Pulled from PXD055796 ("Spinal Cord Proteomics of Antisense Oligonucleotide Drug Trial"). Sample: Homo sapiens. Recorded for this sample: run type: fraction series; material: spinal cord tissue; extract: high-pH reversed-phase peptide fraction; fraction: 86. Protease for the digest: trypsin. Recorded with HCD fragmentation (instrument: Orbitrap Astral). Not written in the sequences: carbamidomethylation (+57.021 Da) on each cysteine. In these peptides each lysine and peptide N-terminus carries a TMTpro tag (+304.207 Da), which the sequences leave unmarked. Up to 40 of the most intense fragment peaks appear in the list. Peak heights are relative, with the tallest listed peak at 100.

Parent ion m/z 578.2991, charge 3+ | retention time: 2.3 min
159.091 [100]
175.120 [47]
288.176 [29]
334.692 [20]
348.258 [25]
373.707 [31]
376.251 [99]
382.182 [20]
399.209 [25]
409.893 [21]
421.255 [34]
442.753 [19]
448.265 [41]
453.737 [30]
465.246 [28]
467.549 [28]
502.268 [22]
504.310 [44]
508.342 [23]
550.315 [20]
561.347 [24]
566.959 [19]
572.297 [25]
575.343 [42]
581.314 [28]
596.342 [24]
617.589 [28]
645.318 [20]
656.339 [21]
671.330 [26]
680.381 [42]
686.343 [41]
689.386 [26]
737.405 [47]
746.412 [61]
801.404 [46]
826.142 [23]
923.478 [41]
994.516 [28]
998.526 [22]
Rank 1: AQANGWGVM(ox)VSHR
Conf.: high
Alternatives: none close
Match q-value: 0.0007
Peptide ends: one end was not made by the enzyme
Peak identities:
| m/z | ion |
|---|---|
| 159.091 | immonium W |
| 376.251 | b1 |
| 746.412 | b5 |
| 175.120 | y1 |
| 737.405 | y7-CH4SO |
| 801.404 | y7 |
| 504.310 | b2 |
| 680.381 | y6-CH4SO |
| 575.343 | b3 |
| 581.314 | y5-CH4SO |
| 689.386 | b4 |
| 399.209 | y3 |
| 348.258 | a1 |
| 572.297 | precursor-H2O+++ |
| 382.182 | y3-NH3 |
| 645.318 | y5 |